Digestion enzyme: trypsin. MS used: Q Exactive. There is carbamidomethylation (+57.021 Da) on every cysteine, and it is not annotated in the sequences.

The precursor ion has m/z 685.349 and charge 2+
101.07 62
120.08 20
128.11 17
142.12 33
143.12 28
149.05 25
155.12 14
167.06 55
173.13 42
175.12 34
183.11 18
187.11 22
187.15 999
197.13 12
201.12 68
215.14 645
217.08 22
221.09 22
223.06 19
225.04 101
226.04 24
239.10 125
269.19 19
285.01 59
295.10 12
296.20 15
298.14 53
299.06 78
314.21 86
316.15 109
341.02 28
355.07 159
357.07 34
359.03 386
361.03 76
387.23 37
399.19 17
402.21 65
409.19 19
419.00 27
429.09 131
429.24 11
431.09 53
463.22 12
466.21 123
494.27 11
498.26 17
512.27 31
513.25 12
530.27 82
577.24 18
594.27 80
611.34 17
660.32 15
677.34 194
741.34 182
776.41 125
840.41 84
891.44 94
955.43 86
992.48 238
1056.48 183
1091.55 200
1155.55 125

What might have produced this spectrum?
TIVTDVFQGSM[Oxidation]R
ID confidence: 0.99
Runners-up: none in contention

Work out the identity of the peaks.
101.07 [Imm-Q], 120.08 [Imm-F], 173.13 [VT-CO internal], 175.12 [y1], 183.11 [VT-H2O internal], 187.15 [a2], 197.13 [b2-H2O], 201.12 [VT internal], 215.14 [b2], 217.08 [TD internal], 296.20 [b3-H2O], 298.14 [VTD-H2O internal], 314.21 [b3], 316.15 [VTD internal], 402.21 [y4-CH4SO], 409.19 [y3], 463.22 [TDVF internal], 466.21 [y4], 512.27 [b5-H2O], 530.27 [y5-CH4SO], 577.24 [y5-NH3], 594.27 [y5], 611.34 [b6-H2O], 677.34 [y6-CH4SO], 741.34 [y6], 776.41 [y7-CH4SO], 840.41 [y7], 891.44 [y8-CH4SO], 955.43 [y8], 992.48 [y9-CH4SO], 1056.48 [y9], 1091.55 [y10-CH4SO], 1155.55 [y10]